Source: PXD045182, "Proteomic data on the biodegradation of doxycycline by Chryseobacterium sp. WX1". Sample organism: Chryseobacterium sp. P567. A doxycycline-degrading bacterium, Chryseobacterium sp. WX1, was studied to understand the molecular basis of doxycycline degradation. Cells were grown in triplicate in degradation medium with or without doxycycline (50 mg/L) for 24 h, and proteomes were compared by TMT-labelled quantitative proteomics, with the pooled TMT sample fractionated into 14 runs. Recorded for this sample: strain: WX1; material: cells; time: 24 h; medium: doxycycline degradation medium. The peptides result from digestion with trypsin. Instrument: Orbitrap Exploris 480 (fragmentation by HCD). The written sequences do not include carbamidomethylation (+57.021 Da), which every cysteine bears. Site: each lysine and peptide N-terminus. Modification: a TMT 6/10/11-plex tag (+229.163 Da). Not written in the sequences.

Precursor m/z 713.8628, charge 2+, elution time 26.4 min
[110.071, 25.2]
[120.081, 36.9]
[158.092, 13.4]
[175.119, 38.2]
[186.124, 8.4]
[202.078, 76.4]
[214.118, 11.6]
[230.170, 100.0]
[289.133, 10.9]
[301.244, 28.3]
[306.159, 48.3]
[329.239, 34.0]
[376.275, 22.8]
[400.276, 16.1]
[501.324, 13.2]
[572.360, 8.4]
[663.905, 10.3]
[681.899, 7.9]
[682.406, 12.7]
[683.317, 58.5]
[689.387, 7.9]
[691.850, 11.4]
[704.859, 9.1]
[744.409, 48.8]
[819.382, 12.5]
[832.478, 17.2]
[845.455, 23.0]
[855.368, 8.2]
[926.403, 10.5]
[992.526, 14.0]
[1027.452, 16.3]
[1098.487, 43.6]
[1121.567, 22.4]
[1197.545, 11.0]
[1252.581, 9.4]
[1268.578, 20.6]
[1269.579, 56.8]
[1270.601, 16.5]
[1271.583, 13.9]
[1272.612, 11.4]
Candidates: {"VATAGDTFEMR": "high"}
Mods: only the fixed ones
Chemical formula: C58[13C]4H100N15[15N]O20S
Calculated monoisotopic mass: 1425.7125 Da
Precursor mass error: -1.0 ppm
Matched intensity: 62%
Backbone bonds with an ion: 9 of 10
Neutral mass: 1425.711 Da
Specificity: one end was not made by the enzyme
Order taken from the database: G5-D6
Peak annotations: 120.081 -> imm F | 158.092 -> y1-NH3 | 175.119 -> y1 | 230.170 -> intact tag | 289.133 -> y2-NH3 | 301.244 -> a1 | 306.159 -> y2 | 329.239 -> b1 | 400.276 -> b2 | 501.324 -> b3 | 572.360 -> b4 | 683.317 -> y5 | 704.859 -> precursor-H2O++ | 744.409 -> b6 | 845.455 -> b7 | 855.368 -> y7 | 926.403 -> y8 | 992.526 -> b8 | 1027.452 -> y9 | 1098.487 -> y10 | 1121.567 -> b9